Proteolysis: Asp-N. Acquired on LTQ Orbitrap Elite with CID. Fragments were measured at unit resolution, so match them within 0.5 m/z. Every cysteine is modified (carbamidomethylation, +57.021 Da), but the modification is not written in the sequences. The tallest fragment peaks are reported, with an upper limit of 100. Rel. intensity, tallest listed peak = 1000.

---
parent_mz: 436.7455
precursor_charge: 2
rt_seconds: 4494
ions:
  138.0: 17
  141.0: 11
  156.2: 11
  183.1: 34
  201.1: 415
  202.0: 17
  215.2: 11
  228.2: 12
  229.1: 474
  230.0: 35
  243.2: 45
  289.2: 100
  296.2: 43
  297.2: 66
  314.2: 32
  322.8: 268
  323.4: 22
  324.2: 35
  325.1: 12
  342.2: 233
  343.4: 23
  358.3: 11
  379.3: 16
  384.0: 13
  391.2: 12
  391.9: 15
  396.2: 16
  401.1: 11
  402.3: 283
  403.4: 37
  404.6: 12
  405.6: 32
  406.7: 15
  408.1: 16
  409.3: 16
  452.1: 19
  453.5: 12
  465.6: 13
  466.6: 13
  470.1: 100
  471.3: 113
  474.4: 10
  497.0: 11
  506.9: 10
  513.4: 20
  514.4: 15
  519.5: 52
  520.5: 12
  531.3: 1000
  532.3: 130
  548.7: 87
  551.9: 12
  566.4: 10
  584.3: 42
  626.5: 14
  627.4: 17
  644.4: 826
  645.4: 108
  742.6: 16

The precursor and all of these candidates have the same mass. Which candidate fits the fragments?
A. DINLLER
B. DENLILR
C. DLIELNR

C.

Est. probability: 0.98
Assignments:
531.3  y4
644.4  y5
229.1  b2
201.1  a2
402.3  y3
322.8  y5++
342.2  b3
532.3  y4 M+1
471.3  b4
645.4  y5 M+1
289.2  y2
584.3  b5
403.4  y3 M+1
324.2  b3-H2O
314.2  a3
513.4  y4-H2O